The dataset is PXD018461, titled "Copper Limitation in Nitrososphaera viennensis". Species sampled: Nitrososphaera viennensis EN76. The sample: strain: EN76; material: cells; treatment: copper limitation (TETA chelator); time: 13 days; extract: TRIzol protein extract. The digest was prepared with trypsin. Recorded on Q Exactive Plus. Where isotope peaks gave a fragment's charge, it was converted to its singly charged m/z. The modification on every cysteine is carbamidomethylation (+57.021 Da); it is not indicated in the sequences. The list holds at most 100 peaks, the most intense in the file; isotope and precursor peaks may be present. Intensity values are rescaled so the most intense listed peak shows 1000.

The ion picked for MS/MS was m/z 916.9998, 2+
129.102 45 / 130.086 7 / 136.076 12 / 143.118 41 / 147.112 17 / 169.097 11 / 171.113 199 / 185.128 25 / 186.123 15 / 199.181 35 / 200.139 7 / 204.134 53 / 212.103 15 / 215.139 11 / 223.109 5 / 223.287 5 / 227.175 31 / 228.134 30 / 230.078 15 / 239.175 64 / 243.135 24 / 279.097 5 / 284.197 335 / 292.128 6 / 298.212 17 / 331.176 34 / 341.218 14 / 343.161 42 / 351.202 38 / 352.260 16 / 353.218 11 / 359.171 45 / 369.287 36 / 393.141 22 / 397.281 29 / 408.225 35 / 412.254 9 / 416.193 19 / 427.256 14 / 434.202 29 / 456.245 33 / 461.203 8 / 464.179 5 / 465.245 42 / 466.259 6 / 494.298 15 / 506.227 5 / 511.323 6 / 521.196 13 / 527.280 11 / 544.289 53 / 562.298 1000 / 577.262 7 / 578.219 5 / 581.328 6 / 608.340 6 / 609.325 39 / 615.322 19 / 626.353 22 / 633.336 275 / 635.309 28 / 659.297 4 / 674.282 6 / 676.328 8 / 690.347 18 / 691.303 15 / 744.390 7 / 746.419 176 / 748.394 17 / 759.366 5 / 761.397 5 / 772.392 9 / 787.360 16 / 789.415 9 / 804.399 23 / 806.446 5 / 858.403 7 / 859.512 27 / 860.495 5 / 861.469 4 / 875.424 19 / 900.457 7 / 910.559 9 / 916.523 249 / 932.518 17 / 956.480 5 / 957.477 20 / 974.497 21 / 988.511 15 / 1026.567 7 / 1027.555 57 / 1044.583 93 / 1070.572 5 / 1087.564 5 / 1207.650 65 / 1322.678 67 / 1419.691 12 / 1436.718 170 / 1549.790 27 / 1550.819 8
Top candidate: VALLNDYQGILAPGGFGK, confident, 99%
Calculated monoisotopic mass: 1831.9832 Da
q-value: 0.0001
Taxon: Nitrososphaera viennensis
Fragment assignments: 129.102: y1-H2O+, 130.086: y1-NH3+, 136.076: imm. Y, 143.118: a2+, 147.112: y1+, 169.097: int(AP), 171.113: b2+, 185.128: int(AL), 186.123: y2-H2O+, 199.181: int(LL-CO), 200.139: int(LN-CO), 204.134: y2+, 212.103: int(PGG), 227.175: int(LL), 228.134: int(LN), 230.078: int(ND), 279.097: int(DY), 284.197: b3+, 292.128: int(YQ), 298.212: int(ALL), 341.218: int(LLN), 343.161: int(LND), 351.202: y3+, 359.171: int(PGGF), 369.287: a4+, 393.141: int(NDY), 397.281: b4+, 408.225: y4+, 412.254: int(ALLN), 416.193: int(PGGFG), 456.245: int(LLND), 464.179: int(DYQG), 465.245: y5+, 494.298: b5-NH3+, 506.227: int(LNDY), 511.323: b5+, 521.196: int(NDYQ), 562.298: y6+, 608.340: b6-H2O+, 609.325: b6-NH3+, 626.353: b6+, 633.336: y7+, 746.419: y8+, 772.392: b7-NH3+, 789.415: b7+, 859.512: y9+, 956.480: b9-H2O+, 957.477: b9-NH3+, 974.497: b9+, 1027.555: y11-NH3+, 1044.583: y11+, 1207.650: y12+, 1322.678: y13+, 1419.691: y14-NH3+, 1436.718: y14+, 1549.790: y15+